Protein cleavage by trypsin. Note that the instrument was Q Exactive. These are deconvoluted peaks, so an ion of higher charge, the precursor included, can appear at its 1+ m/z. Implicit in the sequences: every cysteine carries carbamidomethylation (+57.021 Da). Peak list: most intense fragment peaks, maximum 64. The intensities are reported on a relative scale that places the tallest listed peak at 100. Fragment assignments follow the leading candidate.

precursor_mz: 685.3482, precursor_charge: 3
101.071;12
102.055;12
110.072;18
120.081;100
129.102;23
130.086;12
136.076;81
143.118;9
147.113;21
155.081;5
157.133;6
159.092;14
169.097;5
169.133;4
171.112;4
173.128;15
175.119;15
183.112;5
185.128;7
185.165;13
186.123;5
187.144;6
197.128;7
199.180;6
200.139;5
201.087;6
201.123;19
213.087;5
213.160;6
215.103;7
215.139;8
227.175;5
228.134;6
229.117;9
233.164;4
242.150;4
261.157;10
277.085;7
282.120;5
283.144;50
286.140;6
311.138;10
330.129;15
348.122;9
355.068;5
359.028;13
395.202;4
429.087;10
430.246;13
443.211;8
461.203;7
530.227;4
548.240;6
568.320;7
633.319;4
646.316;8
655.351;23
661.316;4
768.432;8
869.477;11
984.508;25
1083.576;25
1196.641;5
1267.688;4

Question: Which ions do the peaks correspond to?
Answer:
102.055 E immonium
110.072 H immonium
120.081 F immonium
129.102 y1-H2O
130.086 y1-NH3
136.076 Y immonium
147.113 y1
157.133 int(AI-CO)
173.128 int(SL-CO)
183.112 int(SL-H2O)
185.128 int(AI)
185.165 int(IV-CO)
187.144 int(TI-CO)
197.128 int(TI-H2O)
200.139 int(IN-CO)
201.087 int(EA)
201.123 int(SL)
213.160 int(IV)
215.103 int(VD)
215.139 int(TI)
228.134 int(IN)
261.157 y2
277.085 int(M[Oxidation]E)
282.120 int(SGH)
283.144 a2
311.138 b2
348.122 int(M[Oxidation]EA)
395.202 int(ISGH)
461.203 int(LM[Oxidation]EA)
568.320 y5
655.351 y6
768.432 y7
869.477 y8
984.508 y9
1083.576 y10
1267.688 y12

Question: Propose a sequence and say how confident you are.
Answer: FYSLM[Oxidation]EAIVDTISGHINK (0.99)

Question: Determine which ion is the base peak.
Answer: m/z 120.081 represents F immonium, namely the immonium ion of phenylalanine.